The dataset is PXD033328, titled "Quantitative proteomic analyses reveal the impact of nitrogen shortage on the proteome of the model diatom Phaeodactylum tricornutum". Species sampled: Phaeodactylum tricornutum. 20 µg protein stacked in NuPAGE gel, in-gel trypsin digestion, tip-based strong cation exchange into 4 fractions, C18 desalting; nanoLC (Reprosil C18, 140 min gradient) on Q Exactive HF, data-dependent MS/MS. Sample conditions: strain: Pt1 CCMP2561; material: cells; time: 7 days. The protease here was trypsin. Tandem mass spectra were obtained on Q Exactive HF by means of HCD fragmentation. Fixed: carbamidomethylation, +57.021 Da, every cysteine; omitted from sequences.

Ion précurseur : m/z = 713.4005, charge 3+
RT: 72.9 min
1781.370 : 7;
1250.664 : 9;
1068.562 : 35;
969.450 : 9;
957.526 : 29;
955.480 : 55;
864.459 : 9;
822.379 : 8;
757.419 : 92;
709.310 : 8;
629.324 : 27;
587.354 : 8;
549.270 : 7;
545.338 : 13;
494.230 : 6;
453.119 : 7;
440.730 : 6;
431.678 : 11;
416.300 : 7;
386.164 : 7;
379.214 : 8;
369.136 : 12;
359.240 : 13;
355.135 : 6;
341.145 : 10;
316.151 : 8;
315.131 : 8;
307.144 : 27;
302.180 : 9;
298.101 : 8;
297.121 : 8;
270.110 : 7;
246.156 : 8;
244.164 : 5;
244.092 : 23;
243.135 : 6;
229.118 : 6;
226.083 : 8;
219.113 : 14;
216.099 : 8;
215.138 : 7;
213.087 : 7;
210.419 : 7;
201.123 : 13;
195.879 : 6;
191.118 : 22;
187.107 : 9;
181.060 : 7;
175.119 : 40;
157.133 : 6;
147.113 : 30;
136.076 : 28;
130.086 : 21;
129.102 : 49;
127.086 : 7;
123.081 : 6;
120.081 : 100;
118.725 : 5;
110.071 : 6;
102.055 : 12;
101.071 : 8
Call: LAQREDLEIISIPDELRK
Match confidence: 0.90
Also possible: none
Matched intensity: 39%
Bond coverage: 7 of 17
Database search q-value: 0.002
Source protein: Uncharacterized protein (PTTT1_LOCUS6797, A0A8J9SZC6)
Position in protein: 58-75
Taxon: Phaeodactylum tricornutum
Observed mass: 2137.180 Da
Residues whose order the peaks leave open: L1-E8, S11-I12, P13-D14, L16-R17
Matched peaks: 757.419 = y6, 955.480 = b8, 129.102 = y1-H2O, 1068.562 = b9, 147.113 = y1, 957.526 = y8, 130.086 = y1-NH3, 545.338 = y4, 102.055 = immonium E, 1250.664 = b11-H2O, 101.071 = immonium Q, 379.214 = y6 2+, 416.300 = y3, 157.133 = a2
Further peaks fit a co-eluting peptide: QDAAAFICELCK/2 at m/z 713.33, with 244.092 = b2, 307.144 = y2, 315.131 = b3, 386.164 = b4, 549.270 = y4, 822.379 = y6, 969.450 = y7